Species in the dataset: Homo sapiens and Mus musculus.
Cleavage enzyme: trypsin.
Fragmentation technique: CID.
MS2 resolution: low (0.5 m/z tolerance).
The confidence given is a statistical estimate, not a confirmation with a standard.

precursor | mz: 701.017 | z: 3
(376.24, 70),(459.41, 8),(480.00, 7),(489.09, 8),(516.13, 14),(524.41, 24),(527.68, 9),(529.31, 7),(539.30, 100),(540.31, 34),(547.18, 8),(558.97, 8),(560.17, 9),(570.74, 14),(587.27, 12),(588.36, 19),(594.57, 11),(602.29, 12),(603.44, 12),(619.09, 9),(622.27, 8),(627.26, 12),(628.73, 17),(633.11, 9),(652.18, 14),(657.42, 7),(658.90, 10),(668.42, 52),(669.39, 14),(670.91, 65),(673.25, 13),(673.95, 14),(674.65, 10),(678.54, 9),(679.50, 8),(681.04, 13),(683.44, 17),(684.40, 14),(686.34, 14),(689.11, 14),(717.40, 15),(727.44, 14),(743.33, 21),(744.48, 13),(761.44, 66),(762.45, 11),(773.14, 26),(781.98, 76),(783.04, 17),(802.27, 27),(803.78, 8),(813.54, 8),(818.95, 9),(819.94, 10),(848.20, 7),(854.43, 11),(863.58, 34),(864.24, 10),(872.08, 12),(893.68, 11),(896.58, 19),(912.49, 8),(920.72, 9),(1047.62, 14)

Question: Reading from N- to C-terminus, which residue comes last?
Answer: Lysine, i.e. K.

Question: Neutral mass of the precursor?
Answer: From (m/z − 1.00728) × 3 we get 2100.029 Da.

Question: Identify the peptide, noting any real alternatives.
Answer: TC[+57.0215]SPTTLSQASADLEYK[+229.1629]
Assignment confidence: 99%
Close rivals: none

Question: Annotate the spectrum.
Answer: y(1) 376.24; b(9)-H2O²⁺ 480.00; b(9)²⁺ 489.09; b(10)²⁺ 524.41; b(5)-H2O 529.31; y(2) 539.30; y(2)+i 540.31; b(5) 547.18; b(12)²⁺ 603.44; y(3) 668.42; y(3)+i 669.39; y(10)²⁺ 670.91; b(14)²⁺ 717.40; y(11)²⁺ 727.44; b(7)-H2O 743.33; b(7)-H2O+i 744.48; b(7) 761.44; b(7)+i 762.45; b(15)²⁺ 781.98; b(8) 848.20; b(16)²⁺ 863.58; y(5) 896.58; y(15)²⁺ 920.72; b(10) 1047.62

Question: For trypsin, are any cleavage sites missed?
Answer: None were missed.

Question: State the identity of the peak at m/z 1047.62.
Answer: m/z: 1047.62 | Ion: b(10) | Description: the first 10 residues (TCSPTTLSQA), charge 1+

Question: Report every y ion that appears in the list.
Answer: y1, y2, y3, y5, y10, y11 and y15.

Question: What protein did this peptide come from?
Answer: E3 ubiquitin/ISG15 ligase TRIM25 (Trim25, Q61510, Mus musculus), residues 184 to 200.